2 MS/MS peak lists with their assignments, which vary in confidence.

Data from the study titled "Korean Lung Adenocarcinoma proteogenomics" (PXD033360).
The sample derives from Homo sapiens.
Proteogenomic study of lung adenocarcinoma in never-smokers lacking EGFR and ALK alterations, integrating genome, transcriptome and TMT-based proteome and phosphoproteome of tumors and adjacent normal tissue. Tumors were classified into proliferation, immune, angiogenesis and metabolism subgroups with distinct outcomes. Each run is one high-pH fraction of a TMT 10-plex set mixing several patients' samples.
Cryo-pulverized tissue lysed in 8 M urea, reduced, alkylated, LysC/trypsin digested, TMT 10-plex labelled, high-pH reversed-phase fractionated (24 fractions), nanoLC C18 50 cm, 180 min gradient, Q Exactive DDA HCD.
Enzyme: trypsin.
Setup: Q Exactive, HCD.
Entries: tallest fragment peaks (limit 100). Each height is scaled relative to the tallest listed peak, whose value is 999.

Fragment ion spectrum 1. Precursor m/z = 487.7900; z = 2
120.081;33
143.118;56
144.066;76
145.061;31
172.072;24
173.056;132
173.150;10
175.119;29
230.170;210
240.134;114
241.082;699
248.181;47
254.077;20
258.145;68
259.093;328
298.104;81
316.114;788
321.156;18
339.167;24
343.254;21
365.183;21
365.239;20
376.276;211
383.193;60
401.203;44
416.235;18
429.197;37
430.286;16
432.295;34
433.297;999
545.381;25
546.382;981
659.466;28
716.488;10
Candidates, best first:
#1 [Acetyl]-TDGILGK[TMT6plex] (low)
#2 [Acetyl]-TDGIIGK[TMT6plex] (low)
Observed mass: 973.565 Da
Interpreted peaks (first sequence): b1 at 144.066, int DG-CO at 145.061, int DG at 173.056, cleaved tag at 230.170, b2-H2O at 241.082, b2 at 259.093, b3-H2O at 298.104, b3 at 316.114, y1 at 376.276, a4 at 401.203, b4 at 429.197, y2 at 433.297, y3 at 546.382, y4 at 659.466, y5 at 716.488

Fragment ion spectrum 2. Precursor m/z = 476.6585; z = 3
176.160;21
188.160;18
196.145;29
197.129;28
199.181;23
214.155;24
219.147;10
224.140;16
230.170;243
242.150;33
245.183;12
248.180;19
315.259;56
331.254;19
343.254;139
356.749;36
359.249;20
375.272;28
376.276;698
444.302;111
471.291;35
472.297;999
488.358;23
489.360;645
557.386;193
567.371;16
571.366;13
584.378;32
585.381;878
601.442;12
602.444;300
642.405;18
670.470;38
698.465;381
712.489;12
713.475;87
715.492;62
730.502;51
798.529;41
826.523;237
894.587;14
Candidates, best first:
#1 [TMT6plex]-LEILQIIK[TMT6plex] (medium)
#2 [TMT6plex]-LEILQLLK[TMT6plex] (very low)
Observed mass: 1426.954 Da
Interpreted peaks (first sequence): int LQ-CO at 214.155, cleaved tag at 230.170, int LQ at 242.150, y2^2 at 245.183, a1 at 315.259, b1 at 343.254, y1-NH3 at 359.249, y1 at 376.276, a2 at 444.302, b2 at 472.297, y2 at 489.360, a3 at 557.386, b3-H2O at 567.371, b3 at 585.381, y3 at 602.444, a4 at 670.470, b4 at 698.465, y4-H2O at 712.489, y4-NH3 at 713.475, y4 at 730.502, a5 at 798.529, b5 at 826.523